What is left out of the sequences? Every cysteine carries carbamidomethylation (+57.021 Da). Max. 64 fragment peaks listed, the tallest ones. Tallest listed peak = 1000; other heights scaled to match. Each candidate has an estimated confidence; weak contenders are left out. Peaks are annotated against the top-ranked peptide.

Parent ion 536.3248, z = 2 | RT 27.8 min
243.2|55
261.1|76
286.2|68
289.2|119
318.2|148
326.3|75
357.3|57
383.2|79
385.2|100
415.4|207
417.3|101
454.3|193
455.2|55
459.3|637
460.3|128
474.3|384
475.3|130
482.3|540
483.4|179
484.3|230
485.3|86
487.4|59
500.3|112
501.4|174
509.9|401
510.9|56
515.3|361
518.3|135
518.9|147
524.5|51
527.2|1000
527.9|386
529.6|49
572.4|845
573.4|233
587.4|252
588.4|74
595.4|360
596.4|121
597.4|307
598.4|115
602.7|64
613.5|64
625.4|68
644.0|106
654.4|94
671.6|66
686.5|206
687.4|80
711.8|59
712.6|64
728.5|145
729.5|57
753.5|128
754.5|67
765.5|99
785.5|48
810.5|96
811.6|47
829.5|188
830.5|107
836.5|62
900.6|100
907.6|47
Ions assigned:
ion	m/z
y3 +AAK	289.2
y5 +GL	459.3
y6 +I	572.4
y7 +V	671.6
y8 +G	728.5
y9 +T	829.5
y9²⁺	415.4
b2 +EL	243.2
b5 +TGV	500.3
b6 +I	613.5
y4-NH3	385.2
y7-NH3	654.4
b3-H2O	326.3
b4-H2O	383.2
b5-H2O	482.3
b6-H2O	595.4
b8-H2O	765.5
b9-H2O	836.5
b10-H2O	907.6
precursor-H2O²⁺	527.2
y5 13C	460.3
b5-H2O 13C	483.4
y6 13C	573.4
b6-H2O 13C	596.4
y8 13C	729.5
y9 13C	830.5
Possible identities:
- ELTGVIGLAAK: 0.99
Mass error: +1.4 ppm
Share of listed intensity explained: 52%
Backbone bonds with an ion: 6 of 10
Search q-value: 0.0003
Protein: Cysteine--tRNA ligase (cysS, A0AAC9QVI0)
Protein's organism: Eubacterium limosum
Neutral mass: 1070.635 Da

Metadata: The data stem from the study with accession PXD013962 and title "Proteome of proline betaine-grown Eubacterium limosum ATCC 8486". The sample originates from Eubacterium limosum. Anaerobic cultures harvested at OD600 0.45; cryogrinding, RIPA and urea/thiourea lysis, TCA precipitation, trypsin digestion; 2D LC (high-pH C18, 8 fractions, then low-pH C18) on Orbitrap Fusion with CID/ETD ion-trap MS2. Sample details: strain: ATCC 8486; material: cells; medium: defined medium with 50 mM proline betaine; treatment: growth substrate proline betaine. Cleaved with trypsin. MS/MS acquired on Orbitrap Fusion. Fragment masses are of low resolution, good to about 0.5 m/z.